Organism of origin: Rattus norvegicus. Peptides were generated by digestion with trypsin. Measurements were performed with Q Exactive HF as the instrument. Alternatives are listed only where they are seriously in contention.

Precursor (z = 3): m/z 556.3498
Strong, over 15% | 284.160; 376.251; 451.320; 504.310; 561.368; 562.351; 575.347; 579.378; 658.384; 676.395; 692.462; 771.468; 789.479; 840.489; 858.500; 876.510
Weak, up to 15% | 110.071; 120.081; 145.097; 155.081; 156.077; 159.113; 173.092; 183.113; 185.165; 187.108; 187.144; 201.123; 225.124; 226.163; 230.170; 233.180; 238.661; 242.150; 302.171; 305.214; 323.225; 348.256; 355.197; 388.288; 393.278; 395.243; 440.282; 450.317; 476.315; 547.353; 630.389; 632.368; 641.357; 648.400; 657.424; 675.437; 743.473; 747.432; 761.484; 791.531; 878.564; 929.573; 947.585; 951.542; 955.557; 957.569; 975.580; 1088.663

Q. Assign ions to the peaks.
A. b4 676.395 | b6-H2O 858.500 | b3 575.347 | y1 451.320 | b4-H2O 658.384 | y2 579.378 | y3 692.462 | b2 504.310 | y2-NH3 562.351 | b6 876.510 | b1 376.251 | y2-H2O 561.368 | b5-H2O 771.468 | internal TIS-H2O 284.160 | b5 789.479 | b7-H2O 957.569 | a4 648.400 | y5 878.564 | cleaved tag 305.214 | internal IS-H2O 183.113 | y4 791.531 | internal SV-CO 159.113 | b7 975.580 | a3 547.353 | internal SV 187.108 | internal LQ 242.150 | a5 761.484 | internal AT-H2O 155.081 | internal IS 201.123 | a7 947.585 | y3-NH3 675.437 | a1 348.256 | internal AT-CO 145.097 | internal AT 173.092 | b8 1088.663 | a2 476.315 | internal TIS 302.171 | y1^2+ 226.163

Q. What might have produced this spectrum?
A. [+304.2071]-AQATISVLQK[+304.2071]
Probability: 0.99

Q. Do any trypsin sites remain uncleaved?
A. No missed cleavages.